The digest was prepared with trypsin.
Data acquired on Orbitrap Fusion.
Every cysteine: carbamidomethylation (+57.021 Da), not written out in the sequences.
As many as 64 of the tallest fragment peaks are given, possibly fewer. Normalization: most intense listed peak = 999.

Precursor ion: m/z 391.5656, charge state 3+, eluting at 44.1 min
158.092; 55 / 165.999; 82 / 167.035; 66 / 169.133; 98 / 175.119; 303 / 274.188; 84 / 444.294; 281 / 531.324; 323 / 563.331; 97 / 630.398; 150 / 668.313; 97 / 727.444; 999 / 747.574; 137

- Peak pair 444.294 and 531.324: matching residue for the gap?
  They sit 87.030 apart, and that matches serine (S) (residue mass 87.032).

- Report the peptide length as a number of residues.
  11 residues.

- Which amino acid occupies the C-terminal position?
  Arginine, R.

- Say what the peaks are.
  y_1-NH3 at 158.09; y_1 at 175.12; y_2 at 274.19; y_4 at 444.29; y_5 at 531.32; y_6 at 630.40; y_7 at 727.44

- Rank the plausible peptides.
  LGM(+15.99)KPVSGIVR
P(correct): 99%